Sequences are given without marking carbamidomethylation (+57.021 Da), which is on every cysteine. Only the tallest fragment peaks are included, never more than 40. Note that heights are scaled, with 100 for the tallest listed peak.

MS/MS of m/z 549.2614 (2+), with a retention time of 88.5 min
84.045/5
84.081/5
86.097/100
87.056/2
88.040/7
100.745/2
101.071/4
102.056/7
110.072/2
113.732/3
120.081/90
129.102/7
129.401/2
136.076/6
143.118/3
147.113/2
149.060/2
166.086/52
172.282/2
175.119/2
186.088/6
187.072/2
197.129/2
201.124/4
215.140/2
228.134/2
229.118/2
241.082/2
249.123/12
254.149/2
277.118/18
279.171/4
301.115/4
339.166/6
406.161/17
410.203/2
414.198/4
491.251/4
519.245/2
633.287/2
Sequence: FEEINADLF
Estimated probability: 90%
Not ruled out: FEELNADLF 5%
Elemental formula: C51H72N10O17
Precursor error: +0.5 ppm
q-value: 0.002
Neutral mass: 1096.508 Da
Specificity: one end was not made by the enzyme
Order taken from the database: F1-E2, A6-D7
Fragment assignments for the first candidate: immonium E-18 at 84.045, immonium L/I at 86.097, immonium N at 87.056, immonium D at 88.040, immonium E at 102.056, immonium F at 120.081, y(1) at 166.086, int(NA) at 186.088, int(AD) at 187.072, int(DL-28) at 201.124, int(IN) at 228.134, int(DL) at 229.118, a(2) at 249.123, b(2) at 277.118, y(2) at 279.171, int(NAD) at 301.115, b(3) at 406.161, int(INAD) at 414.198, a(4) at 491.251, b(4) at 519.245, b(5) at 633.287

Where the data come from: Digestion protease: trypsin. Acquisition was done on Q Exactive.